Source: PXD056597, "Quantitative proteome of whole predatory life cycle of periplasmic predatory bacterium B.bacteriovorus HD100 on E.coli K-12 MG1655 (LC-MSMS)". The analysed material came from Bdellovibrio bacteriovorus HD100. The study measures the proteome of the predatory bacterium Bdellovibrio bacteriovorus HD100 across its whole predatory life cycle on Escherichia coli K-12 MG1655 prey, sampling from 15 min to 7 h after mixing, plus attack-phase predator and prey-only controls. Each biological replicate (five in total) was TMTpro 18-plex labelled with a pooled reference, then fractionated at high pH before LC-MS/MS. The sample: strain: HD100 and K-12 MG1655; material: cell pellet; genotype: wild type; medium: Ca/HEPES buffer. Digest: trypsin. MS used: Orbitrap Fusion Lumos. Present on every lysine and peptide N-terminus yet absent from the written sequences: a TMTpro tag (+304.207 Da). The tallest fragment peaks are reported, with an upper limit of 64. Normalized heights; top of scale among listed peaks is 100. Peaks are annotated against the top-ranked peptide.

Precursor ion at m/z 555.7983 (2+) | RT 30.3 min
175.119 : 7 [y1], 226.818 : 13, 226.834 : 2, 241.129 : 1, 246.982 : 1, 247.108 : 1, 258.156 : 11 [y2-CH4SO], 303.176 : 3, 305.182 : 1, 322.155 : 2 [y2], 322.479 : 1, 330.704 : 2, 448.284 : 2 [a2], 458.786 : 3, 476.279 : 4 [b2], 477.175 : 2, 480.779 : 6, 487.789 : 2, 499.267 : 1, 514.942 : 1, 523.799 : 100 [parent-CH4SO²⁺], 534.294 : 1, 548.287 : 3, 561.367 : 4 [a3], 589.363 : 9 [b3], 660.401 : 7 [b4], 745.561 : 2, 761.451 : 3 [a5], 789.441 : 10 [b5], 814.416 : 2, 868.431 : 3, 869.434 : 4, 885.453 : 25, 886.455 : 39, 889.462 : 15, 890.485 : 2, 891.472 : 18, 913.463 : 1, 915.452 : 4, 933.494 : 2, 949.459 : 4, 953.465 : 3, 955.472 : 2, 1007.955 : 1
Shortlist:
  GNIAEM(+15.99)R [highly likely]
Molecular formula: C39[13C]7H80N12[15N]2O15S
Theoretical neutral mass: 1109.5824 Da
Mass error: -0.3 ppm
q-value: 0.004
Organism: Bdellovibrio bacteriovorus
Measured neutral mass: 1109.582 Da